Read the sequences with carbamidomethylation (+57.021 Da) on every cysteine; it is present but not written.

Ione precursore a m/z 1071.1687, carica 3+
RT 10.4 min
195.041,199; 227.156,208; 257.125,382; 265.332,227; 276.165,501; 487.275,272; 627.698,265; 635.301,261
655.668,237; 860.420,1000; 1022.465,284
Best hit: QQQQQQQQQQSQQQSQQQQPQSSQGTR
Match probability: 0.60
Next best: anything else, 0.40
Measured neutral mass: 3210.484 Da
Identified fragments: 860.42 = y8, 276.17 = y2, 257.13 = b2, 635.30 = y6

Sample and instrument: The sample was prepared from Mus musculus. Conditions of this sample: strain: C57; material: sensorimotor cortex homogenate; treatment: monomeric alpha-synuclein (control); time: 3 months post-injection; extract: phosphopeptide enrichment (PolyMAC). Digestion was done with trypsin. The mass spectrometer used was Orbitrap Fusion Lumos, with HCD as the fragmentation method.